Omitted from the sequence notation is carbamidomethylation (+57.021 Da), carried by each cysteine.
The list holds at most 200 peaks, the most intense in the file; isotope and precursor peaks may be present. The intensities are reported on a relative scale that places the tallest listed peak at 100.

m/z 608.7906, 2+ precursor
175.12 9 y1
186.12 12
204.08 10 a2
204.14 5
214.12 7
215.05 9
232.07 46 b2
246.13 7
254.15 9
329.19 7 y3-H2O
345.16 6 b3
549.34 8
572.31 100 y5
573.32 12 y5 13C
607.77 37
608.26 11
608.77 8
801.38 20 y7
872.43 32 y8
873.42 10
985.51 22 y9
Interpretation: ACLANDPQATR (prob. 99%)
Monoisotopic mass: 1215.5666 Da; Error: +0.0 ppm; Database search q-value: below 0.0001; Residues whose order the peaks leave open: A1-C2, N5-D6, P7-T10

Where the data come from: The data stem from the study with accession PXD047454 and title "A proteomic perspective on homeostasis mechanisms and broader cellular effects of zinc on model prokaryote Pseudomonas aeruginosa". The sample is from Pseudomonas aeruginosa PAO1. The sample: material: cells; medium: M9 minimal medium; time: 16 h (mid-log phase). enzyme=trypsin. Recorded on Q Exactive.